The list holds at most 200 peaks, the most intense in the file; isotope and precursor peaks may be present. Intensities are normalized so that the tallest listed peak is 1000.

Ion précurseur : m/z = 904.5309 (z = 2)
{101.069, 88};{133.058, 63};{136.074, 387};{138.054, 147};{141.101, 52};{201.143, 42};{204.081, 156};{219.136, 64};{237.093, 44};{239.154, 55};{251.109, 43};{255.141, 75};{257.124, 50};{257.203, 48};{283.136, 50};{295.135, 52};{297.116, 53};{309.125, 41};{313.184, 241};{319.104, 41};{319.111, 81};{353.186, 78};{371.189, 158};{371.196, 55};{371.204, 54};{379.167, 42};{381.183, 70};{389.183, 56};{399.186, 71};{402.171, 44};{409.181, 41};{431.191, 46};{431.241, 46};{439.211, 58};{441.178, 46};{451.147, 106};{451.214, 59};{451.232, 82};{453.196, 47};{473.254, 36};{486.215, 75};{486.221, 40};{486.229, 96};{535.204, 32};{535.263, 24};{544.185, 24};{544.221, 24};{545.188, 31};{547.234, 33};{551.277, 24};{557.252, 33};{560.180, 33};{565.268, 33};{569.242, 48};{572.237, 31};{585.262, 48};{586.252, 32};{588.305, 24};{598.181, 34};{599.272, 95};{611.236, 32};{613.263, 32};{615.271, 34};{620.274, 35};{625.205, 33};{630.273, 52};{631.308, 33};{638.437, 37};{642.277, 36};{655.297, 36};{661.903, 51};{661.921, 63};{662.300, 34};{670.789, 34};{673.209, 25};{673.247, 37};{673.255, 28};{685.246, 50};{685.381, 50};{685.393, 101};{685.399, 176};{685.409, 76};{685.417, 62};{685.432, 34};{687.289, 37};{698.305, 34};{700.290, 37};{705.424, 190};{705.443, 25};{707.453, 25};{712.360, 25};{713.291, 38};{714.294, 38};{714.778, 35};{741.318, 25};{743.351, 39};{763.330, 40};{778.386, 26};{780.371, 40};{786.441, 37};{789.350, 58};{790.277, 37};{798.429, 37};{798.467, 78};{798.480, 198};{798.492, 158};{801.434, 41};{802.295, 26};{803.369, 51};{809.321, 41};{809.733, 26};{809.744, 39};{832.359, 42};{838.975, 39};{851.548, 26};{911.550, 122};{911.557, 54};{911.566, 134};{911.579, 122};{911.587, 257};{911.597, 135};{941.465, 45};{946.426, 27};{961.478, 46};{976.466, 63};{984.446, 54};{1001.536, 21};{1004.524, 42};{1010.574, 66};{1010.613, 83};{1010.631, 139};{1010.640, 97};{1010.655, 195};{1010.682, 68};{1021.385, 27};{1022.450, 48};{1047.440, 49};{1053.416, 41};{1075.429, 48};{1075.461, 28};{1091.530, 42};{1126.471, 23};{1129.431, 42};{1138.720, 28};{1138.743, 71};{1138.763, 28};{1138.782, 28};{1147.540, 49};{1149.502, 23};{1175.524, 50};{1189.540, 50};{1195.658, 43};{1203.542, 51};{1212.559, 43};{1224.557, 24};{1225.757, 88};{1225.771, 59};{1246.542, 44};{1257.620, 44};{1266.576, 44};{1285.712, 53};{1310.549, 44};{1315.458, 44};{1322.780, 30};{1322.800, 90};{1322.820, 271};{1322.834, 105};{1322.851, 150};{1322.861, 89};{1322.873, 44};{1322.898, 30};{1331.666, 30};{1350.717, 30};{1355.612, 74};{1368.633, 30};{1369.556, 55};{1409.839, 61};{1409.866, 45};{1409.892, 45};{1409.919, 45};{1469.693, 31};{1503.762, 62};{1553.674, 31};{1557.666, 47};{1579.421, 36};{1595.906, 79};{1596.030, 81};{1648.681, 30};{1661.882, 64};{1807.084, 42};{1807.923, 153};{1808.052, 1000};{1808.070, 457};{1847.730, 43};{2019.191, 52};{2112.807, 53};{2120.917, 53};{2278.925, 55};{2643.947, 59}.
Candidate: [Gln->pyro-Glu]-QTSVSPSKVILPRGGSVL - 0.99
Molecular formula: C80H138N22O25 | Theoretical neutral mass: 1807.0203 Da | Error: +14.9 ppm | Explained intensity: 15% | Bonds covered: 10 of 17 | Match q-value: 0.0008 | Source protein: Intercellular adhesion molecule 1 (ICAM1, P05362)
Peak labels: [(101.069, "immonium Q"), (371.189, "a4"), (381.183, "b4-H2O"), (399.186, "b4"), (486.215, "b5"), (565.268, "b6-H2O"), (661.903, "y13(2+)"), (685.399, "y7"), (705.424, "y14(2+)"), (780.371, "b8-H2O"), (798.480, "y8"), (838.975, "b17(2+)"), (911.566, "y9"), (1010.574, "b10"), (1010.640, "y10"), (1138.743, "y11"), (1225.757, "y12"), (1322.820, "y13"), (1409.839, "y14"), (1595.906, "y16")]

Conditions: The material is from Homo sapiens. The sample: run type: fraction series; strain: IHW09061; material: HLA-homozygous B lymphoblastoid cells; medium: RPMI with 15% fetal bovine serum and sodium pyruvate; extract: HLA-DQ-bound peptides (SPVL3 antibody affinity eluate); fraction: RP-HPLC fraction 22. A protease was not used on the sample before the peptides were measured. These spectra were measured on TripleTOF 5600.